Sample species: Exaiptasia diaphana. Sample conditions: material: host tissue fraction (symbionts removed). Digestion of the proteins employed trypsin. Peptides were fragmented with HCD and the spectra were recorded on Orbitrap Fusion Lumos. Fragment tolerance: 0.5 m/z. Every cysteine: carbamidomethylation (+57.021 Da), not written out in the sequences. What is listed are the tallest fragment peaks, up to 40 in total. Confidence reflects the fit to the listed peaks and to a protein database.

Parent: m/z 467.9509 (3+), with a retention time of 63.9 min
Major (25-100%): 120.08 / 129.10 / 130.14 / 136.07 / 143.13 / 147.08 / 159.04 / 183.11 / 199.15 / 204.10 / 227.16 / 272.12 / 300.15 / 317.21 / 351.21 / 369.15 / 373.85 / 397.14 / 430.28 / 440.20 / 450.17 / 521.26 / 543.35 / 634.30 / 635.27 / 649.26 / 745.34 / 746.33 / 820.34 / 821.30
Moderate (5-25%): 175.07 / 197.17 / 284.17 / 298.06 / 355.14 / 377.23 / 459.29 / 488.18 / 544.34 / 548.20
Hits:
- YKVEEPILLLGK (confident)
Calculated monoisotopic mass: 1400.8279 Da | Error: +2.1 ppm | Matched intensity: 38% | Cleavages seen: 7 of 11 | Neutral mass: 1400.831 Da | Order taken from the database: Y1-E5
Peak assignments: 147.08 (y1) | 204.10 (y2) | 317.21 (y3) | 159.04 (y3^2+) | 430.28 (y4) | 543.35 (y5) | 272.12 (y5^2+) | 377.23 (y7^2+) | 649.26 (b5) | 746.33 (b6) | 373.85 (b6^2+) | 129.10 (y1-H2O) | 136.07 (immonium Y) | 544.34 (y5 13C)